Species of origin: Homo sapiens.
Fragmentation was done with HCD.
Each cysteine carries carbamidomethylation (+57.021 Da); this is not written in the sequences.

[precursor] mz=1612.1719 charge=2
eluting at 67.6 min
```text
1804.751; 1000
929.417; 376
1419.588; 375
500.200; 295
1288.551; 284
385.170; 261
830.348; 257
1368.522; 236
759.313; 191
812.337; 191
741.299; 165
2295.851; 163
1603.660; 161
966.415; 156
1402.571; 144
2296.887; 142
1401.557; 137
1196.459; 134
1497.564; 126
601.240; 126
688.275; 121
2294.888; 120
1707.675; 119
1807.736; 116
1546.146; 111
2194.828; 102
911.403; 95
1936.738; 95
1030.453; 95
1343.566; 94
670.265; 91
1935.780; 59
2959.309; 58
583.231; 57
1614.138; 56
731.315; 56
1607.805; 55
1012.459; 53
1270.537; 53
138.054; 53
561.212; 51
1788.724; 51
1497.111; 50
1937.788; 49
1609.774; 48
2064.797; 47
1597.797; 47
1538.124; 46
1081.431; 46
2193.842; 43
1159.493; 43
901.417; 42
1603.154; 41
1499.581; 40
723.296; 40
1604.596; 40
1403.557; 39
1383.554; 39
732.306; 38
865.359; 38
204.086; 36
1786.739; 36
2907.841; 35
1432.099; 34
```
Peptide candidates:
- PTADDTSAAVTEEMPPLEGDDDTSRMEEVD - 99%
Modified residues: none
Molecular formula: C129H203N33O59S2
Mass error: -1.5 ppm
Bonds covered: 18 of 29
Protein match: Heat shock protein HSP 90-alpha (HSP90AA1, P07900)
Protein positions: 703-732
Protein's organism: Homo sapiens
Stretches of unproven order: P1-D4, P16-L17, G19-D20, S24-D30
Identified fragments: 865.359 -> y7; 966.415 -> y8; 1081.431 -> y9; 1196.459 -> y10; 1368.522 -> y12; 1497.564 -> y13; 1707.675 -> y15; 1804.751 -> y16; 1935.780 -> y17; 2064.797 -> y18; 2193.842 -> y19; 2294.888 -> y20; 385.170 -> b4; 500.200 -> b5; 601.240 -> b6; 688.275 -> b7; 759.313 -> b8; 830.348 -> b9; 929.417 -> b10; 1030.453 -> b11; 1159.493 -> b12; 1288.551 -> b13; 1419.588 -> b14; 1786.739 -> y16-H2O; 583.231 -> b6-H2O; 670.265 -> b7-H2O; 741.299 -> b8-H2O; 812.337 -> b9-H2O; 911.403 -> b10-H2O; 1012.459 -> b11-H2O; 1270.537 -> b13-H2O; 1401.557 -> b14-H2O; 731.315 -> a8; 901.417 -> a10; 1603.154 -> prec-H2O 2+; 1603.660 -> prec-NH3 2+; 1402.571 -> b14-H2O isotope; 2194.828 -> y19 isotope